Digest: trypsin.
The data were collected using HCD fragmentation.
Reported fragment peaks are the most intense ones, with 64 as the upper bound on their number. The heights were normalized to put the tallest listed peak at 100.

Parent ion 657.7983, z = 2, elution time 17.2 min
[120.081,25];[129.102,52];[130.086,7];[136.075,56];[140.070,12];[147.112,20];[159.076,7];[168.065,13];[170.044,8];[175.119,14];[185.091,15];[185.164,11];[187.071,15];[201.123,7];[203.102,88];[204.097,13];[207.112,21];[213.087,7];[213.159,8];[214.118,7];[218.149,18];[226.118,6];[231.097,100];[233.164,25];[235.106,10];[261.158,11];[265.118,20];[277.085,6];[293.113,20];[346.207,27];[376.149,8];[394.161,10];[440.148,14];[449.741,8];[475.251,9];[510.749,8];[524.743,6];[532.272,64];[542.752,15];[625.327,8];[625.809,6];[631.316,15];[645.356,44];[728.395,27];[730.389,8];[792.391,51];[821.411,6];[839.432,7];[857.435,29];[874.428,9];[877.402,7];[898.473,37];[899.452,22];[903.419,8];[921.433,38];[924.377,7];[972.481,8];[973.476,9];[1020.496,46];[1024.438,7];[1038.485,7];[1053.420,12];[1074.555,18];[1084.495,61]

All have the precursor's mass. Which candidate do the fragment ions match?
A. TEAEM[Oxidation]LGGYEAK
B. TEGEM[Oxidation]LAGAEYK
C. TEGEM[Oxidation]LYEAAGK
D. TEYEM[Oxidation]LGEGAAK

Candidate D.

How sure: 99%
Peaks accounted for: {"y(1)-18": 129.102, "y(1)-17": 130.086, "Imm-Y": 136.075, "y(1)": 147.112, "int. GE-28": 159.076, "int. GE": 187.071, "y(2)-17": 201.123, "a(2)": 203.102, "b(2)-18": 213.087, "y(2)": 218.149, "b(2)": 231.097, "int. EY-28": 265.118, "int. EM[Oxidation]": 277.085, "int. EY": 293.113, "y(4)": 346.207, "b(3)-18": 376.149, "b(3)": 394.161, "int. YEM[Oxidation]": 440.148, "y(5)": 475.251, "y(10)-64^2": 510.749, "y(6)": 532.272, "y(10)^2": 542.752, "y(7)": 645.356, "y(8)-64": 728.395, "y(8)": 792.391, "y(9)-64": 857.435, "y(9)-18": 903.419, "y(9)": 921.433, "y(10)-64": 1020.496, "y(10)": 1084.495}